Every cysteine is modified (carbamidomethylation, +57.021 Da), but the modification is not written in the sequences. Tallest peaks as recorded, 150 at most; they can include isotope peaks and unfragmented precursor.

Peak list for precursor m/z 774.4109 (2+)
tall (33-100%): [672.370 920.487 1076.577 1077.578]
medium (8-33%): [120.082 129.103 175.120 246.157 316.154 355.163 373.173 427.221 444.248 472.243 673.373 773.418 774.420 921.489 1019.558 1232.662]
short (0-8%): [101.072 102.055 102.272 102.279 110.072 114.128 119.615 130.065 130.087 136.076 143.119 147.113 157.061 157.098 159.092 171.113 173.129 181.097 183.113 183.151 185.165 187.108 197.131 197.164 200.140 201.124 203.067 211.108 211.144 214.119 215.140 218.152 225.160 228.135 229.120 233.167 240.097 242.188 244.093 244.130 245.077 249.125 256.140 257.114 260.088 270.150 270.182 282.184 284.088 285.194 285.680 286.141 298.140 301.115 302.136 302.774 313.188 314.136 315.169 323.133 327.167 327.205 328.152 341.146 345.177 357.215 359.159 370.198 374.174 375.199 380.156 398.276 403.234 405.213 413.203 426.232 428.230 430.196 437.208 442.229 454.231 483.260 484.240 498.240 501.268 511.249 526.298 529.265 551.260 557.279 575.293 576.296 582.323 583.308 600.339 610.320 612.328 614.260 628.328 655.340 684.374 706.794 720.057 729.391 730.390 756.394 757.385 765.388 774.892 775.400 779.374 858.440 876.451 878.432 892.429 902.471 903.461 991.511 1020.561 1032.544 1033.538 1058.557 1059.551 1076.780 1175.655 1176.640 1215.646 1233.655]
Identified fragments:
175.120 y1
246.157 y2
375.199 y3
672.370 y6
920.487 y8
1019.558 y9
1076.577 y10
1175.655 y11
1232.662 y12
203.067 b2
316.154 b3
373.173 b4
472.243 b5
529.265 b6
628.328 b7
876.451 b9
655.340 y6-NH3
756.394 y7-NH3
902.471 y8-H2O
903.461 y8-NH3
1215.646 y12-NH3
298.140 b3-H2O
355.163 b4-H2O
454.231 b5-H2O
511.249 b6-H2O
610.320 b7-H2O
757.385 b8-H2O
858.440 b9-H2O
345.177 a4
444.248 a5
501.268 a6
600.339 a7
129.103 int(GV-CO)
143.119 int(LG-CO)
157.098 int(GV)
171.113 int(LG)
173.129 int(TV-CO)
183.113 int(TV-H2O)
201.124 int(TV)
214.119 int(GVG)
229.120 int(DL)
249.125 int(FT)
270.182 int(LGV)
286.141 int(DLG)
313.188 int(GVGV)
327.205 int(LGVG)
403.234 int(VGVF)
405.213 int(GVFT)
427.221 int(PTVE)
102.055 imm E
120.082 imm F
374.174 b4 M+1
673.373 y6 M+1
921.489 y8 M+1
1020.561 y9 M+1
1077.578 y10 M+1
1233.655 y12 M+1
Peptide: SDLGVGVFTPTVEAR (secure, 99%)
Monoisotopic mass: 1546.7991 Da; Error: +5.2 ppm; Bond coverage: 10 of 14; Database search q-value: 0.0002; Observed mass: 1546.807 Da; Order not shown by the fragments: S1-D2, F8-T9, P10-V12

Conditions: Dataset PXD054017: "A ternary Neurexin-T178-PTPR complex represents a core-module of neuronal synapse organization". Organisms in this study: Mus musculus and Rattus norvegicus. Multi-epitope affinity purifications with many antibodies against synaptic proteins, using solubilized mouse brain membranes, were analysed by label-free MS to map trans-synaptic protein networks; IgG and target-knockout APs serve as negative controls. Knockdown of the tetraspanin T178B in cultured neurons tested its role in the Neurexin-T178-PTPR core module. The digesting enzyme was trypsin. Dissociation method: HCD.